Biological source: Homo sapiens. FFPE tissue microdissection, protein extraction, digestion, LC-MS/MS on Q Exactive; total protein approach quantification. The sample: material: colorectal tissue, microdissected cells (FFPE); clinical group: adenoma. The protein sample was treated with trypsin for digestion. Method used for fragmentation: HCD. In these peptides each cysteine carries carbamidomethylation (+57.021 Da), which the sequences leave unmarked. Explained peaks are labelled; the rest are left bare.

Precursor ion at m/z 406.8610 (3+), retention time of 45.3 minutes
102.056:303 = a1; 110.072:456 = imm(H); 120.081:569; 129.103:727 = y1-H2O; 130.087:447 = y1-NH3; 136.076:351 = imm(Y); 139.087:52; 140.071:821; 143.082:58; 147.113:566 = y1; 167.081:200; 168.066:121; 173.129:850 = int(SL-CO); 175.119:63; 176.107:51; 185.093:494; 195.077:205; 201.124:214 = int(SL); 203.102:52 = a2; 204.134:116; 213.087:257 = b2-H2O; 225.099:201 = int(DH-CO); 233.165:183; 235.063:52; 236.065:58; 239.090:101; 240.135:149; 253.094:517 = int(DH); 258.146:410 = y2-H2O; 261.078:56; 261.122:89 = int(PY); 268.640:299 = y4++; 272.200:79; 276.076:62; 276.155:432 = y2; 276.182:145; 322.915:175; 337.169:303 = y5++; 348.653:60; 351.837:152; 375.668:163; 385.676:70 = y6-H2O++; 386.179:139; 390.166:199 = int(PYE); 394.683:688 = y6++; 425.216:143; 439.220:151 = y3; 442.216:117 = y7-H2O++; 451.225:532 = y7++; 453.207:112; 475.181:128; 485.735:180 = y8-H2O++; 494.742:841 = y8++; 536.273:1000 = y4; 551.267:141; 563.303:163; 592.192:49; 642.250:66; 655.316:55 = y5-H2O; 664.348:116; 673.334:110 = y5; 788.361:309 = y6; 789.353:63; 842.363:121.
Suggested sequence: ETSLDHPYEK
Confidence: 99%
Modifications: none; Elemental formula: C53H79N13O20; Calculated monoisotopic mass: 1217.5564 Da; Mass error: +3.9 ppm; Neutral mass: 1217.561 Da